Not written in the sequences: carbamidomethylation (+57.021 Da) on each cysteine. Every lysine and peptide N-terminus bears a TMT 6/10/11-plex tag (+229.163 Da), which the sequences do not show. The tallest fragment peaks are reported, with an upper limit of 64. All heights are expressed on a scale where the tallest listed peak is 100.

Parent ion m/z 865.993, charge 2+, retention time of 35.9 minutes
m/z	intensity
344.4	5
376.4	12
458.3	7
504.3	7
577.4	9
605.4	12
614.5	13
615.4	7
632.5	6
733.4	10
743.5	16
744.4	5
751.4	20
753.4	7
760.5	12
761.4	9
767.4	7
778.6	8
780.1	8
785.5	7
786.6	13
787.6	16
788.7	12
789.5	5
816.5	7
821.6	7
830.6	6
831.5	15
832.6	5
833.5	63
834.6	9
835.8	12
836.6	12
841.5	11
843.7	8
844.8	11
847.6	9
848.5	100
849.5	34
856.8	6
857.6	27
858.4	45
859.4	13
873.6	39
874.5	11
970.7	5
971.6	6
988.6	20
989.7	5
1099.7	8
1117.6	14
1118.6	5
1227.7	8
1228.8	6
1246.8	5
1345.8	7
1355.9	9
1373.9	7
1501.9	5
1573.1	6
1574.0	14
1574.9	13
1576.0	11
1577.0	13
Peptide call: RVEEDIQQQK, probability 99%
Modified residues: only the fixed ones | Elemental formula: C68[13C]8H129N19[15N]2O24 | Theoretical neutral mass: 1729.9728 Da | Explained intensity: 32% | Backbone bonds with an ion: 9 of 9 | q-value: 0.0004 | Source protein: Desmoplakin (DSP, P15924) | Position in protein: 1425-1434 | Taxon: Homo sapiens | Order not shown by the fragments: none
Fragment annotation: 376.4 = y1, 504.3 = y2, 632.5 = y3, 743.5 = b4, 744.4 = b4 isotope, 760.5 = y4, 841.5 = b5-17, 858.4 = b5, 859.4 = b5 isotope, 873.6 = y5, 874.5 = y5 isotope, 970.7 = y6-18, 988.6 = y6, 989.7 = y6 isotope, 1099.7 = b7, 1117.6 = y7, 1118.6 = y7 isotope, 1227.7 = b8, 1228.8 = b8 isotope, 1246.8 = y8, 1345.8 = y9, 1355.9 = b9

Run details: The sample is from Homo sapiens. Recorded for this sample: material: GFP-trap pulldown from cultured cells; treatment: GFP-trap pull-down; method: TMT 10plex, high-pH fractionated, SPS-MS3, Proteome Discoverer result file. Protein cleavage by trypsin. Peptides were fragmented with CID. Fragment masses are of low resolution, good to about 0.5 m/z.